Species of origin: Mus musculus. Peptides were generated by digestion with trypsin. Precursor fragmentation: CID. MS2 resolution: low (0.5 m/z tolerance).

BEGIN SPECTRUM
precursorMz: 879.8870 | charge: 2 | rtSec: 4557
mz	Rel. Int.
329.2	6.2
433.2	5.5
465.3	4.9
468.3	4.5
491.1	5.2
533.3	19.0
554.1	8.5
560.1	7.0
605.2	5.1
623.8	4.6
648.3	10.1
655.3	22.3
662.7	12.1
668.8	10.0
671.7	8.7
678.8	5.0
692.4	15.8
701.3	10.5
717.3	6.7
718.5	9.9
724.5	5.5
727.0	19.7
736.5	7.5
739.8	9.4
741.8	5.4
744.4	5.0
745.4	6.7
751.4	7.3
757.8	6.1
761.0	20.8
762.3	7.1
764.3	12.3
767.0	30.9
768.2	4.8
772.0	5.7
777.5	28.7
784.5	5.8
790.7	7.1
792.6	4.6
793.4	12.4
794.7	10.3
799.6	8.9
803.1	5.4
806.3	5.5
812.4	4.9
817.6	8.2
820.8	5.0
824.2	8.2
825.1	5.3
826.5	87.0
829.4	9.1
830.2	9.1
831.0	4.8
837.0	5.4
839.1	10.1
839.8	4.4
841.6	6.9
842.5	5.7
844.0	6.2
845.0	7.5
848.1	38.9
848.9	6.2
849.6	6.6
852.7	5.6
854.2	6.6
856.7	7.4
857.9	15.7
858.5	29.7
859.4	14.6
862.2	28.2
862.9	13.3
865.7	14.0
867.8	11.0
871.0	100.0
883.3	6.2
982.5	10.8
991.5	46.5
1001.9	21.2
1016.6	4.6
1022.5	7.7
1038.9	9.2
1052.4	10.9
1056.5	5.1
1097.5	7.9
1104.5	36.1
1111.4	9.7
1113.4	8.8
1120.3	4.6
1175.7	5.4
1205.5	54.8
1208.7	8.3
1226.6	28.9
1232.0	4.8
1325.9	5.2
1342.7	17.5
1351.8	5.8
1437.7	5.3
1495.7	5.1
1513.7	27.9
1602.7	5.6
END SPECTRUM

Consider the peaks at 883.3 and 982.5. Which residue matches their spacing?
The spacing of 99.2 matches valine (V), whose residue mass is 99.1.

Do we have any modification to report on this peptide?
Yes. Mods: acetylation on the N-terminus.

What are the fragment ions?
y5 (533.3); b4 (554.1); y6 (648.3); b5 (655.3); y13-H2O 2+ (727.0); b6-NH3 (751.4); y7 (777.5); y8-H2O (858.5); precursor-H2O 2+ (871.0); b7 (883.3); b8 (982.5); y9 (991.5); y10 (1104.5); b9 (1111.4); y11 (1205.5); b10 (1226.6); y12 (1342.7); b13-H2O (1495.7); b13 (1513.7)

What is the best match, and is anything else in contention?
- [+42.0106]-MDQHTLDVEDTADAR	firm

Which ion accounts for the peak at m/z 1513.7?
The ion b13 gives the peak at m/z 1513.7; it corresponds to the first 13 residues (MDQHTLDVEDTAD), charge 1+.

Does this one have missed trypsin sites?
Zero.

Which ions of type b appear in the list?
b4, b5, b7, b8, b9, b10 and b13.